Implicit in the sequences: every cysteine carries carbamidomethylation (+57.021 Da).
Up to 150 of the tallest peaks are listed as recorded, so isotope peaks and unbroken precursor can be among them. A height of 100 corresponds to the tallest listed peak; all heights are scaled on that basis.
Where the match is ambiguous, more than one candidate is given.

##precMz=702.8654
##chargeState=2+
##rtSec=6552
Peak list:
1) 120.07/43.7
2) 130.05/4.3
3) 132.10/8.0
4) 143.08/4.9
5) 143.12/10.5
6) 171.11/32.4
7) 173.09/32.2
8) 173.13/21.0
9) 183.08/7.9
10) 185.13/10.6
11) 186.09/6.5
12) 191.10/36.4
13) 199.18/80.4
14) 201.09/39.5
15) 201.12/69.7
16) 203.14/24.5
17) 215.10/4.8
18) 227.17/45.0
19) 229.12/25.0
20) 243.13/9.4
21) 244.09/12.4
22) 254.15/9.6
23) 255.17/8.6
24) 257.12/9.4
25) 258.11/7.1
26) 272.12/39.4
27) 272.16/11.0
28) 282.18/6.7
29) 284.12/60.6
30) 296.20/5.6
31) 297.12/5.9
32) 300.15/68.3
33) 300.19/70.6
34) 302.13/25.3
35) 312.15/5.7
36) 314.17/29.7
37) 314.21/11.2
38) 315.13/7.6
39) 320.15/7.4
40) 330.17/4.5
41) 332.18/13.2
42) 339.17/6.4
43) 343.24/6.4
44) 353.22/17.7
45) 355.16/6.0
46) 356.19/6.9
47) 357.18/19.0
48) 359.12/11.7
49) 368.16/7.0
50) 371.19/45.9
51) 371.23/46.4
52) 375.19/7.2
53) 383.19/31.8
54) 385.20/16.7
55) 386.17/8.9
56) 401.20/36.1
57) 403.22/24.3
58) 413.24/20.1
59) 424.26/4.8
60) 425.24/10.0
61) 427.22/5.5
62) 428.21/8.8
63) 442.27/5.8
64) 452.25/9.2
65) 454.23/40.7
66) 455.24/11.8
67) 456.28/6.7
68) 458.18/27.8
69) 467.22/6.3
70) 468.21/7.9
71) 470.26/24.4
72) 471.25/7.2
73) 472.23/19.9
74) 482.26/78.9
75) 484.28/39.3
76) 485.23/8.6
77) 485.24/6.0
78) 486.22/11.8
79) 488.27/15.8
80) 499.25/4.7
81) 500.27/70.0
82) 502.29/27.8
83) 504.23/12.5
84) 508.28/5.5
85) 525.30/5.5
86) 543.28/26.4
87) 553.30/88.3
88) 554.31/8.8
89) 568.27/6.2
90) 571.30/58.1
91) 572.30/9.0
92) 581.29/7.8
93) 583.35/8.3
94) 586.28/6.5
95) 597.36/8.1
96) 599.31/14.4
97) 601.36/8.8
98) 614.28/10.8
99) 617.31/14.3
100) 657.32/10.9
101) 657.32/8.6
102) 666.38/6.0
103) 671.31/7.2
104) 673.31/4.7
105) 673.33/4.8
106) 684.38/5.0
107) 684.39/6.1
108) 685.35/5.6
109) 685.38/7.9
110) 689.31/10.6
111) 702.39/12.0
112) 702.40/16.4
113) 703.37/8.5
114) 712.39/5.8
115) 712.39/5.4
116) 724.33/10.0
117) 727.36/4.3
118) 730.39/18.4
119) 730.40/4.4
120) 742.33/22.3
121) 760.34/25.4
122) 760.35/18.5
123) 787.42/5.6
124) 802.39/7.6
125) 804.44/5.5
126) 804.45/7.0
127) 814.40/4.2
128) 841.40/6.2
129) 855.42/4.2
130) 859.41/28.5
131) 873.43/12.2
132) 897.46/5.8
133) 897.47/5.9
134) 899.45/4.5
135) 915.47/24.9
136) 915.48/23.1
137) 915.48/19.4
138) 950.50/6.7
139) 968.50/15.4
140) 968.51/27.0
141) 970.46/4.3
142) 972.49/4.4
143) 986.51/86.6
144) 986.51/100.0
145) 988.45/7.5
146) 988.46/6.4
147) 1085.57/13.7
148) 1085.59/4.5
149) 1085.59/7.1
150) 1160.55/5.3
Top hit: LISSSLEGQAVEAT (99%)
Chemical formula: C59H101N15O24
Explained intensity: 28%
Bonds covered: 10 of 13
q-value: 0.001
Observed mass: 1403.716 Da
Cleavage: one end was not made by the enzyme
Order not fixed by the main ion series: A13-T14
Fragment annotation:
y2-H2O	173.09
y2	191.10
a2	199.18
b2	227.17
int. GQA	257.12
b3-H2O	296.20
int. EGQ-H2O	297.12
int. LEG	300.15
y3-H2O	302.13
int. SLE-H2O	312.15
b3	314.21
int. EGQ	315.13
y3	320.15
int. SLE	330.17
int. GQAV	356.19
int. AVEA	371.19
int. ISSS	375.19
int. EGQA	386.17
y4-H2O	401.20
int. LEGQ	428.21
b5-H2O	470.26
b5	488.27
b6-H2O	583.35
b6	601.36
y7-H2O	657.32
a7	702.40
b7-H2O	712.39
b7	730.39
b8	787.42
b9-H2O	897.47
y9-H2O	899.45
b9	915.48
b10-H2O	968.51
b10	986.51
b11	1085.59
y12-H2O	1160.55

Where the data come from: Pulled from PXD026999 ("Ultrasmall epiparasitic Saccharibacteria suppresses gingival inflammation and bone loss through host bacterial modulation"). Taxonomy: Schaalia odontolytica. Cells grown 24 h in BHI; SDS boiling, freeze-thaw and washes to purify cell walls; mutanolysin release of cell wall proteins; FASP trypsin digestion; C18 cleanup; nanoLC-MS/MS on Orbitrap Fusion. Protease used: trypsin. Acquired on Orbitrap Fusion.